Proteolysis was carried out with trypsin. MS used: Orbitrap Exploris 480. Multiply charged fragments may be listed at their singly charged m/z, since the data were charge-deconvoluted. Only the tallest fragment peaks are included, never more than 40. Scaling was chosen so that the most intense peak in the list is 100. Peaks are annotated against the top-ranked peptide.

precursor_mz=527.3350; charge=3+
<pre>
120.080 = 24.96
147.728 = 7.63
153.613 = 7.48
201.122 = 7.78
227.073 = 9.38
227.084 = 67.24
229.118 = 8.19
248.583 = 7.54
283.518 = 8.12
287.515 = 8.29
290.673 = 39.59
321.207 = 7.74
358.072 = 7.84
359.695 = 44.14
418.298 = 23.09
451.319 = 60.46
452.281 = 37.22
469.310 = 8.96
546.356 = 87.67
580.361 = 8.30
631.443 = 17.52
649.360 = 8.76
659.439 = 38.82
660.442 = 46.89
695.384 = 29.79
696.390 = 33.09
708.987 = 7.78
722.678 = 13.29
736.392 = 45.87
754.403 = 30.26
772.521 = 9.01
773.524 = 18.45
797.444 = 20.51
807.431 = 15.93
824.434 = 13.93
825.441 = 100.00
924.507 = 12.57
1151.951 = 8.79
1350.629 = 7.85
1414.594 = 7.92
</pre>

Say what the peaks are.
546.356 b3+ | 451.319 y1+ | 659.439 b4+ | 695.384 y3+ | 418.298 b1+ | 631.443 a4+ | 772.521 b5+ | 580.361 y2+

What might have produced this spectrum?
[TMTpro]-LAGLLLDEK[TMTpro] (99%)

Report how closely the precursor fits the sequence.
The calculated m/z equals 527.3353; accordingly, the error equals -0.6 ppm.

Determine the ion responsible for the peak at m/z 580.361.
That peak, m/z 580.361, is y2+: the last 2 residues (EK), charge 1+.

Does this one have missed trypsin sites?
It has none.

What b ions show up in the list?
b1, b3, b4 and b5.